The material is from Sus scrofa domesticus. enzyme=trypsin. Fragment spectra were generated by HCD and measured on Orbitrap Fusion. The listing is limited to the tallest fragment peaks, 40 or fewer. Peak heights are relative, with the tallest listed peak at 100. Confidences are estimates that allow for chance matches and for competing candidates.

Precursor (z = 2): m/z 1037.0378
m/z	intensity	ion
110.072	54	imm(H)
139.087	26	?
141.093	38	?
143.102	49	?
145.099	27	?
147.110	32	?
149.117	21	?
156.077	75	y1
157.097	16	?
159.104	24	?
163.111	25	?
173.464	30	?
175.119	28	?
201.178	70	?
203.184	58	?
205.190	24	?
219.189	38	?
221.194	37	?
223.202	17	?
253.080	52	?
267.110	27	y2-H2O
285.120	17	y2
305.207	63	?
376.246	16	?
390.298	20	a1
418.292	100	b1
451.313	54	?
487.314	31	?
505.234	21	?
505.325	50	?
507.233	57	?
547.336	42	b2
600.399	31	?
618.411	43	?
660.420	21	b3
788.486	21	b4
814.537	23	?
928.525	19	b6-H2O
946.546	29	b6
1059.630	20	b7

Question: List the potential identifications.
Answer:
  (itraq8)-LELQSALEEAEASLEH, probability 99%

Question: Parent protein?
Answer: Myosin-7 (MYH7, P79293), residues 1538 to 1553 (shared; other genes: 17).

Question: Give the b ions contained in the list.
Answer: b1, b2, b3, b4, b6 and b7.

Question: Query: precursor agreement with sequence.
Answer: By calculation the m/z is 1037.0363, which means an error of +1.5 ppm.

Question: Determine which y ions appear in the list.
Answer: y1 and y2.